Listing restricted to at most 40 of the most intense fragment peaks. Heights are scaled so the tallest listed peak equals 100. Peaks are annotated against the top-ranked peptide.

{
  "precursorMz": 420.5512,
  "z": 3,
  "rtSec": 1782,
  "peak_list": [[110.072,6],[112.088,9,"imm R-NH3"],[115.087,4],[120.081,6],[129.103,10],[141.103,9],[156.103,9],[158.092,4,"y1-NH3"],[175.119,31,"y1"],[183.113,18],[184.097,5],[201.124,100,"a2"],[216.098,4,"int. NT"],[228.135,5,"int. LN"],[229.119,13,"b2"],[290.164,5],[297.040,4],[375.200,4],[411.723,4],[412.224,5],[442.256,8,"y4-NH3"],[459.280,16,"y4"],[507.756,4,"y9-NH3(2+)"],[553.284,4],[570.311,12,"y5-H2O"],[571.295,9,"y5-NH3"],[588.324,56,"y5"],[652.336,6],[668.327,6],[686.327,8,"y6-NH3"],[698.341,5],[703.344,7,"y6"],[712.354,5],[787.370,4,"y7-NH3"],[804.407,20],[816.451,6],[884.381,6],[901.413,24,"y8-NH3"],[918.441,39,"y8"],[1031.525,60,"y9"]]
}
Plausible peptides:
#1 DLLNTDEGARR (0.99)
Modifications: none; Formula: C50H86N18O20; Monoisotopic mass: 1258.6266 Da; Error: +4.1 ppm; Bond coverage: 6 of 10; Protein match: Aminopeptidase (FUT82_05880, A0A0B7GV72); Position in protein: 301-311; Measured neutral mass: 1258.632 Da; Order not fixed by the main ion series: D1-L2, N4-T5, G8-R10

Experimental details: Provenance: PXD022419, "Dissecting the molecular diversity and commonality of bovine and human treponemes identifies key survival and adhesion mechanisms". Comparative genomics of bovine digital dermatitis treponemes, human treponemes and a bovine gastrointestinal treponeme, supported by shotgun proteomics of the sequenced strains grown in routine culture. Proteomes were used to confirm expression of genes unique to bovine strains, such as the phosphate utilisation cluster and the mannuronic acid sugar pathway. Conditions of this sample: material: cell pellet. Digested with trypsin. The peptides were measured on Q Exactive.